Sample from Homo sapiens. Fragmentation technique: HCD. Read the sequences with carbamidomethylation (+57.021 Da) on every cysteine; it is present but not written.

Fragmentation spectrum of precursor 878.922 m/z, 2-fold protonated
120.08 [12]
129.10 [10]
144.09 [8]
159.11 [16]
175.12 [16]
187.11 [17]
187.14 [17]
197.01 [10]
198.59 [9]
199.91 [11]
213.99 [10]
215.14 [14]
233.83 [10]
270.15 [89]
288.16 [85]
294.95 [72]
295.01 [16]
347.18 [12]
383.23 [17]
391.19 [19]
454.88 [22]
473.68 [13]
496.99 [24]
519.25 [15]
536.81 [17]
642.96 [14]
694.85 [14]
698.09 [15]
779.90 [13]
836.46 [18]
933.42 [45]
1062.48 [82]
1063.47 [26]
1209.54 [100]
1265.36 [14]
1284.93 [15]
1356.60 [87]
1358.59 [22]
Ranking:
#1 SVTIFFENNWQSER (0.99)
Share of listed intensity explained: 62%; Protein: RNA-binding protein FXR2 (FXR2, P51116); Position in protein: 37-50; Measured neutral mass: 1755.829 Da
Matched peaks: 175.12 y1, 391.19 y3, 519.25 y4, 933.42 y7, 1062.48 y8, 1209.54 y9, 1356.60 y10, 187.11 b2, 288.16 b3, 270.15 b3-H2O, 383.23 b4-H2O, 159.11 a2, 187.14 TI-CO internal, 215.14 TI internal, 120.08 F immonium